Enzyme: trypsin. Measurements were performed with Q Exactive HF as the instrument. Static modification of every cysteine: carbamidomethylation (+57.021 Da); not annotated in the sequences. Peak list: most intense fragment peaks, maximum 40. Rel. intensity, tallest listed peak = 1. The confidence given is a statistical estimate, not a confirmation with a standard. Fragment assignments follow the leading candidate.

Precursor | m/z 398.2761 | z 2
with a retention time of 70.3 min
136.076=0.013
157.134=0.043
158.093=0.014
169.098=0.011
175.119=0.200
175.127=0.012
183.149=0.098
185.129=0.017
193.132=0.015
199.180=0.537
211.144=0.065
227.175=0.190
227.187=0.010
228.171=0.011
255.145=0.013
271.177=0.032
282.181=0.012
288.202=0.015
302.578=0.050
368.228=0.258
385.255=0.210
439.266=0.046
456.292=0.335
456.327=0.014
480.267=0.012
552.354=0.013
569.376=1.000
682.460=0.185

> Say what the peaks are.
175.12 is y1 +R; 288.20 is y2 +I; 385.26 is y3 +P; 456.29 is y4 +A; 569.38 is y5 +L; 682.46 is y6 +L; 227.18 is b2 +LL; 158.09 is y1-NH3; 271.18 is y2-NH3; 368.23 is y3-NH3; 439.27 is y4-NH3; 552.35 is y5-NH3; 199.18 is a2; 157.13 is internal LA-CO; 169.10 is internal AP; 183.15 is internal PI-CO; 185.13 is internal LA; 211.14 is internal PI; 282.18 is internal LAP

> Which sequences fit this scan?
LLLAPIR [99%]